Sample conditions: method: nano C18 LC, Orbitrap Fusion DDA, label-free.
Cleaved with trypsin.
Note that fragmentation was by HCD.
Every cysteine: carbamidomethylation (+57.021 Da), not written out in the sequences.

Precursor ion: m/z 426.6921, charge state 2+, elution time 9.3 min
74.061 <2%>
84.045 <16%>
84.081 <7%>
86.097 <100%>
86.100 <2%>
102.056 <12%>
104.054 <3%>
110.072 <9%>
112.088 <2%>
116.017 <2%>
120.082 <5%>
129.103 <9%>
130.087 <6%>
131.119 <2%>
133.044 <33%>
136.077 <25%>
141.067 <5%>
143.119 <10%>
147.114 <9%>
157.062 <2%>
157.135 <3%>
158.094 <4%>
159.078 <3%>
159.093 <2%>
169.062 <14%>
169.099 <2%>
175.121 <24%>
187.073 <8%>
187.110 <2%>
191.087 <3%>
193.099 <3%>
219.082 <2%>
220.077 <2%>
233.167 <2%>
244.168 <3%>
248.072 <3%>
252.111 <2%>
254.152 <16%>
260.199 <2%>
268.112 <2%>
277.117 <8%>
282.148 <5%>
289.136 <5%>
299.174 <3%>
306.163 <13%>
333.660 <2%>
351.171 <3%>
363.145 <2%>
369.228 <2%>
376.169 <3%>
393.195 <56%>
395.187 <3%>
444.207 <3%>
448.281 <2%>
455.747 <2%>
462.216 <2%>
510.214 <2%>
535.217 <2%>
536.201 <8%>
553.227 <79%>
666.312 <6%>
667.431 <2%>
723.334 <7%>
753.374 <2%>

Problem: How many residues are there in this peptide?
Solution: 7 residues.

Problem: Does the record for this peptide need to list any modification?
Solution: None to report.

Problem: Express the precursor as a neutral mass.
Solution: 851.370 Da, which is the difference m/z − 1.00728 multiplied by 2.

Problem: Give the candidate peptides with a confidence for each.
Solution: EGICSMR (99%)

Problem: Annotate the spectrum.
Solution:
- E-H2O immonium, 84.045
- L/I immonium, 86.097
- a1+, 102.056
- M immonium, 104.054
- R-NH3 immonium, 112.088
- C(cam) immonium, 133.044
- y1-NH3+, 158.094
- a2+, 159.078
- b2-H2O+, 169.062
- y1+, 175.121
- b2+, 187.073
- int. SM-CO, 191.087
- int. SM, 219.082
- int. CS-CO, 220.077
- int. CS, 248.072
- y4-H2O++, 268.112
- y4++, 277.117
- b3-H2O+, 282.148
- y2-NH3+, 289.136
- y2+, 306.163
- y5++, 333.660
- y3-NH3+, 376.169
- y3+, 393.195
- y4-H2O+, 535.217
- y4-NH3+, 536.201
- y4+, 553.227
- y5+, 666.312
- y6+, 723.334

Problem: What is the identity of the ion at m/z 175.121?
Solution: That's y1+ at m/z 175.121, in other words the last residue (R), charge 1+.

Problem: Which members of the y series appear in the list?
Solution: y1, y2, y3, y4, y5 and y6.